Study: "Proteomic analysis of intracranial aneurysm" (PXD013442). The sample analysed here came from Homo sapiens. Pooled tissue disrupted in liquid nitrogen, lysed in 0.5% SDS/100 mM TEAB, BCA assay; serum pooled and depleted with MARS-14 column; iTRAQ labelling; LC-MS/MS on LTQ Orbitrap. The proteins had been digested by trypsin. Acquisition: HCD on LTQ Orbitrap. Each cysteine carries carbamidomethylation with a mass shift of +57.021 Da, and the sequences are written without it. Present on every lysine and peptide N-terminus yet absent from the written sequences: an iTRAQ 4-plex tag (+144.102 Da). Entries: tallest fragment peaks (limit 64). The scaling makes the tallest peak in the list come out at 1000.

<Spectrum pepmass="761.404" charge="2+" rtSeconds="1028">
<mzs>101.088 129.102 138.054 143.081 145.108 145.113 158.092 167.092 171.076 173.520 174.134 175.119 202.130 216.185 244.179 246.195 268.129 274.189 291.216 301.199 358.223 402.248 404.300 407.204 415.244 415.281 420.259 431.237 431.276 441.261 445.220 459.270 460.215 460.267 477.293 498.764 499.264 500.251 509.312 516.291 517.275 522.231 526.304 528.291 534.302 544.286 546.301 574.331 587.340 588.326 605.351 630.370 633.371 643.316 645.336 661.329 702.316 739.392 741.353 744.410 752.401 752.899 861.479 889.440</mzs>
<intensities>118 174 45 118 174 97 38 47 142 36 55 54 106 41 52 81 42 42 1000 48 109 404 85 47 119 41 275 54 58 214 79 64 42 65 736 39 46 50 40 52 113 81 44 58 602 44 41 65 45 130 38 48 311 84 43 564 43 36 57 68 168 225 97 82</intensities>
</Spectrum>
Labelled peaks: 291.216 y1; 420.259 y2; 534.302 y3; 633.371 y4; 861.479 y6; 244.179 b1; 301.199 b2; 358.223 b3; 459.270 b4; 546.301 b5; 661.329 b6; 889.440 b8; 274.189 y1-NH3; 402.248 y2-H2O; 516.291 y3-H2O; 517.275 y3-NH3; 744.410 y5-H2O; 441.261 b4-H2O; 528.291 b5-H2O; 643.316 b6-H2O; 216.185 a1; 431.276 a4; 752.401 p-H2O 2+; 752.899 p-NH3 2+
Candidates, best first:
#1 VGGTSDVEVNEK (prob. 0.99)
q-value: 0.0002 | Protein's organism: Homo sapiens | Precursor neutral mass: 1520.793 Da | Stretches of unproven order: V7-E8